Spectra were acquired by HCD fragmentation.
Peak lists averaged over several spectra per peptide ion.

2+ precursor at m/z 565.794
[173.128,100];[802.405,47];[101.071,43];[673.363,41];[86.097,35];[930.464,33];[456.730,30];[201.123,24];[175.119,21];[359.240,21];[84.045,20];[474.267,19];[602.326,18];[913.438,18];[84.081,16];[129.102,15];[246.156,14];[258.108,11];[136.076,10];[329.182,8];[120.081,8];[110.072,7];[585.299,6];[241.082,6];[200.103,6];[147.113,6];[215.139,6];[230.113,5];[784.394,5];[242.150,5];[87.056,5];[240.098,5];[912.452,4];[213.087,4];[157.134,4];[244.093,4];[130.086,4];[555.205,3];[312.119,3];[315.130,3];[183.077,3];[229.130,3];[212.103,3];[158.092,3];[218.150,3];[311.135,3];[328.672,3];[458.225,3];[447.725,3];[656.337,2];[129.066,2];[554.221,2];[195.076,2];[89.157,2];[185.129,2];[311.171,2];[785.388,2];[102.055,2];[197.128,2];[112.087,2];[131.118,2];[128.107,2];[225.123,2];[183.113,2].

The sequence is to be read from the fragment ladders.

The precursor is at m/z 565.794, its charge is 2+, and its neutral mass is 1129.573 Da.

The y ions, taken from the C-terminus, build up from water plus a proton (19.018):
y1 175.119: +156.101 = R
y2 246.156: +71.037 = A
y3 359.240: +113.084 = L/I
y4 474.267: +115.027 = D
y5 602.326: +128.059 = Q
y6 673.363: +71.037 = A
y7 802.405: +129.042 = E
y8 930.464: +128.059 = Q
Whole peptide (MH+) minus the last y ion: 200.12 = a gap that may be L/I + S, or T + V (this step gives no order)

Series: b; read from: N-terminus; start: a proton (1.007):
b2 201.123: +200.116 = a gap that may be L/I + S, or T + V (this step gives no order)
b3 329.182: +128.059 = Q
b4 458.225: +129.043 = E

From these steps alone: [200.116 Da]QEAQDLAR. L is written for L/I.

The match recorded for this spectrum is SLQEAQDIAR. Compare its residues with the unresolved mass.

200.116: SL, 200.116 by calculation
The whole peptide comes to 1129.573 Da, against 1129.573 measured.

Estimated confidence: 99%
Explained peaks:
- 173.13: a2+
- 802.41: y7+
- 101.07: immonium Q
- 673.36: y6+
- 86.10: immonium L/I
- 930.46: y8+
- 456.73: y8-H2O++
- 201.12: b2+
- 175.12: y1+
- 359.24: y3+
- 84.05: immonium E-H2O
- 474.27: y4+
- 602.33: y5+
- 913.44: y8-NH3+
- 246.16: y2+
- 258.11: internal QE
- 329.18: b3+
- 585.30: y5-NH3+
- 200.10: internal AQ
- 230.11: internal QE-CO
- 784.39: y7-H2O+
- 242.15: internal LQ
- 240.10: internal QE-H2O
- 912.45: y8-H2O+
- 157.13: internal IA-CO
- 244.09: internal QD
- 315.13: internal AQD
- 229.13: y2-NH3+
- 158.09: y1-NH3+
- 328.67: y6-NH3++
- 458.23: b4+
- 656.34: y6-NH3+
- 185.13: internal IA
- 311.17: b3-H2O+
- 785.39: y7-H2O+ 13C
- 102.06: immonium E
- 112.09: immonium R-NH3
- 183.11: b2-H2O+